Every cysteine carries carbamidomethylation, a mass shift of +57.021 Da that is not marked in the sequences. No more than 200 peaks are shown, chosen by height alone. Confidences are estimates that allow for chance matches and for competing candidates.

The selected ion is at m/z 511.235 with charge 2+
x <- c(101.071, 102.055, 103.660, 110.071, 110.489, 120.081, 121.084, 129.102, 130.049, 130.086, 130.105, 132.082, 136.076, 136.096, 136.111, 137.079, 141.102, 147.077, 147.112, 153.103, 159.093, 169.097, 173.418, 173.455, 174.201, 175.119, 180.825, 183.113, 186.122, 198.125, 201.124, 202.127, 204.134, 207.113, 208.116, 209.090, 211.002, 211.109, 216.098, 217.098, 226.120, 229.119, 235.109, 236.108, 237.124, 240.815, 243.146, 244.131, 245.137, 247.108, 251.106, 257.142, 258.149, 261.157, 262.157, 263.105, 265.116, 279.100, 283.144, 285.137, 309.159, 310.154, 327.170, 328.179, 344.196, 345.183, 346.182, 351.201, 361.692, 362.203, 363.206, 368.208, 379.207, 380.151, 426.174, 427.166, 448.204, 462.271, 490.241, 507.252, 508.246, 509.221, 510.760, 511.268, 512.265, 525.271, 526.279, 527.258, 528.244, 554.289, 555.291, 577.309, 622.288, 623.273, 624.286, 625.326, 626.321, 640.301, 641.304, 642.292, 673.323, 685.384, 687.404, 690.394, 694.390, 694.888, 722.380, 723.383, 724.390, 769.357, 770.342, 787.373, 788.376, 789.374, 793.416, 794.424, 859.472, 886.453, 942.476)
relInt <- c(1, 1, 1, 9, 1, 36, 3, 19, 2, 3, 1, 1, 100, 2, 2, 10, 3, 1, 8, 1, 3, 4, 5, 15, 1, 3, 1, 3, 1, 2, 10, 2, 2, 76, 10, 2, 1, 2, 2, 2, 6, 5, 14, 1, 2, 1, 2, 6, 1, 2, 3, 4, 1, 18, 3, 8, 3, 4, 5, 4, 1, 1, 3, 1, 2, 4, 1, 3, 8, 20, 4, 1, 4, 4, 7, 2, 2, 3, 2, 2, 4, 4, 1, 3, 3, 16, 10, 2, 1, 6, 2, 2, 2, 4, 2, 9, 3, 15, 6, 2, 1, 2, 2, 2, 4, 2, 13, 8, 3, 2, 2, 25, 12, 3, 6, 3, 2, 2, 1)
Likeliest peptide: AYFDYTNK
Probability: 0.99
Could also be: none found
Elemental formula: C48H64N10O15 | Intensity explained: 64% | Bond coverage: 6 of 7 | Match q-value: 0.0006 | Residues whose order the peaks leave open: A1-Y2
Annotation: 147.11 is y1 | 261.16 is y2 | 362.20 is y3 | 525.27 is y4 | 640.30 is y5 | 787.37 is y6 | 235.11 is b2 | 129.10 is y1-H2O | 130.09 is y1-NH3 | 243.15 is y2-H2O | 244.13 is y2-NH3 | 344.20 is y3-H2O | 345.18 is y3-NH3 | 507.25 is y4-H2O | 508.25 is y4-NH3 | 622.29 is y5-H2O | 623.27 is y5-NH3 | 769.36 is y6-H2O | 770.34 is y6-NH3 | 217.10 is b2-H2O | 207.11 is a2 | 216.10 is int. TN | 251.11 is int. DY-CO | 263.11 is int. FD | 279.10 is int. DY | 120.08 is imm. F | 136.08 is imm. Y | 121.08 is imm. F M+1 | 130.11 is y1-H2O M+1 | 137.08 is imm. Y M+1 | 208.12 is a2 M+1 | 245.14 is y2-NH3 M+1 | 363.21 is y3 M+1 | 526.28 is y4 M+1 | 641.30 is y5 M+1 | 788.38 is y6 M+1 | 789.37 is y6 M+2

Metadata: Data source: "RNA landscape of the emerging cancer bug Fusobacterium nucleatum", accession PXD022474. Organism(s): Fusobacterium nucleatum subsp. nucleatum ATCC 23726. Experimental condition: strain: ATCC 23726. Proteolysis was carried out with trypsin. The spectra come from Orbitrap Fusion, and fragmentation was by HCD.